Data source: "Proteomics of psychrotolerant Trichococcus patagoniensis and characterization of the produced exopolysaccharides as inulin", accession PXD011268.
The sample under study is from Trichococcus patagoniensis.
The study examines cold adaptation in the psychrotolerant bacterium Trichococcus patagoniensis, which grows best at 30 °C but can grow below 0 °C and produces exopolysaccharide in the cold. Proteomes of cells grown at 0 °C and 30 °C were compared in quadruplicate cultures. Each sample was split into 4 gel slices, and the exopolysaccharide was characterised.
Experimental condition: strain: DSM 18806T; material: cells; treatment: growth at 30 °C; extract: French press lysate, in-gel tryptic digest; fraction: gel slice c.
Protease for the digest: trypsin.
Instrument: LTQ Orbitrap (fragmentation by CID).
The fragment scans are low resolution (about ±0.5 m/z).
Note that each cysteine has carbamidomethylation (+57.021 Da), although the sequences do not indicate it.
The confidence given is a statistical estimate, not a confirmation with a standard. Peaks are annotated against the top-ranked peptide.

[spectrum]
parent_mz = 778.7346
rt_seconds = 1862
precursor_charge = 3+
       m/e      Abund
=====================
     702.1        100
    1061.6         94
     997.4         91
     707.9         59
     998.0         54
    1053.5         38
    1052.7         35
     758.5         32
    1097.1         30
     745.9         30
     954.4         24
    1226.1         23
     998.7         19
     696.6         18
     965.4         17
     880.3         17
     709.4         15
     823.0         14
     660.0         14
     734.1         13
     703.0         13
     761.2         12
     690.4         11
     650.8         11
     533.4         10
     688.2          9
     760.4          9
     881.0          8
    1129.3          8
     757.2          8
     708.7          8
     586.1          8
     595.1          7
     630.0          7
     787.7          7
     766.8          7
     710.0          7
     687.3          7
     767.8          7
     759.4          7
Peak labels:
y(12)++: 660.0
y(13)++ +V: 709.4
y(15)++ +QV: 823.0
y(16)++ +D: 880.3
y(17)++ +M[+15.9949]: 954.4
y(18)++ +S: 997.4
y(19)++ +Q: 1061.6
y(20)+++ +L: 745.9
b(6)+: 690.4
b(14)++: 758.5
b(18)++: 965.4
Top candidate: VLQSM[+15.9949]DQVVENANALTAQMKK - fairly high
Elemental formula: C97H168N28O34S2; Theoretical neutral mass: 2333.1719 Da; Error: +4.3 ppm; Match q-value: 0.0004; Stretches of unproven order: Q7-V8, E10-A14, L15-Q18, M19-K21